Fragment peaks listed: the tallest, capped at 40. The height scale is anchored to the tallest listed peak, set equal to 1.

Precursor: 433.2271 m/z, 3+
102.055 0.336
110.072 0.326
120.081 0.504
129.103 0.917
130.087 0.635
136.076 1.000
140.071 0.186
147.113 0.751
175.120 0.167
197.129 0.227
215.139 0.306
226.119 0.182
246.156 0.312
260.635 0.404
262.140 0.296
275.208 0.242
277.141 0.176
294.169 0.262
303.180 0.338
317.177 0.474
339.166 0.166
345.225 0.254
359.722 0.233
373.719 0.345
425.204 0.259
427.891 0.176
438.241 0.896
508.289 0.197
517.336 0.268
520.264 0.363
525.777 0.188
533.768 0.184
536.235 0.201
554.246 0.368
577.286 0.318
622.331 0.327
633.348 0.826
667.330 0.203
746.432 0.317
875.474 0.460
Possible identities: {"QTESTSFLEKK": 0.90}
Formula: C56H92N14O21 | Calculated monoisotopic mass: 1296.6561 Da | Mass error: +2.6 ppm | Cleavages seen: 3 of 10 | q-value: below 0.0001 | Protein match: Proteasome subunit alpha type-6 (Psma6, Q9QUM9) | Position in protein: 172-182 | Species: Mus musculus | Residues whose order the peaks leave open: Q1-F7, L8-E9
Annotation: 102.06 imm. E | 120.08 imm. F | 129.10 y1-H2O | 130.09 y1-NH3 | 147.11 y1 | 275.21 y2 | 517.34 y4 | 525.78 y9-H2O++

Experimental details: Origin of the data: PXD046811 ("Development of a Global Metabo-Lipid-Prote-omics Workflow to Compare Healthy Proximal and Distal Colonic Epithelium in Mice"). In terms of species, the sample is from Mus musculus. Sample details: genotype: wild type; health: healthy. Digestion of the proteins employed trypsin. Note that the data were acquired on Q Exactive HF-X with HCD fragmentation.